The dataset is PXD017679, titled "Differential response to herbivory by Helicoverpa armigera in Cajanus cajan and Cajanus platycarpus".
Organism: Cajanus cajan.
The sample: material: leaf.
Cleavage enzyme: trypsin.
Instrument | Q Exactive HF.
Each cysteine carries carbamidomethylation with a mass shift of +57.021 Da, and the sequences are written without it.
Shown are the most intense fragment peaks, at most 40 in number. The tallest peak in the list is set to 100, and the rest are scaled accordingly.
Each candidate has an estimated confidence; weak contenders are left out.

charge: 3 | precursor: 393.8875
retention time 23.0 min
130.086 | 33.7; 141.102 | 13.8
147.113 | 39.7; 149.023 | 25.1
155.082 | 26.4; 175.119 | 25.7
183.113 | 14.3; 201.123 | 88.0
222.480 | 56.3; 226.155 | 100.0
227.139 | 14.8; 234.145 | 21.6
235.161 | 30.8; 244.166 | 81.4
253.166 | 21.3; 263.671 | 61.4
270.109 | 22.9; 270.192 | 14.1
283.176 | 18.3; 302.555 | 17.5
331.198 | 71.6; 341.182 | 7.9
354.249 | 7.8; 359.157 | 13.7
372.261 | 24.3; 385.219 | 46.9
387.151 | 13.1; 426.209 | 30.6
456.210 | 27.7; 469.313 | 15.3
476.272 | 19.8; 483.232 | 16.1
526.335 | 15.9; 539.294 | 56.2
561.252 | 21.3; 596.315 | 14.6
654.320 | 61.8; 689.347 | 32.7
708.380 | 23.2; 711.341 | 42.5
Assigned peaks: y1 +K = 147.113, y2 +P = 244.166, y3 +K = 372.261, y4 +P = 469.313, y4^2 = 235.161, y5 +G = 526.335, y5^2 = 263.671, y9^2 = 476.272, b3 +DLR = 385.219, b5 +PG = 539.294, b6 +N[+0.9840] = 654.320, b7 +G = 711.341, y1-17 = 130.086, y2-18 = 226.155, y2-17 = 227.139, y3-18 = 354.249, y7-17^2 = 341.182, a2 = 201.123, PG internal = 155.082, PGN[+0.9840] internal = 270.109, LR internal = 270.192, GPK internal = 283.176, RPGN[+0.9840] internal = 426.209
Candidate: DLRPGN[+0.9840]GPKPK
Estimated probability: 99%
Modified residues: deamidation on N6; Precursor error: -0.1 ppm; Intensity explained: 67%; Protein match: peptidylprolyl isomerase (KK1_019615, A0A151TD73); Location: 59-69; Organism: Cajanus cajan; Neutral mass: 1178.641 Da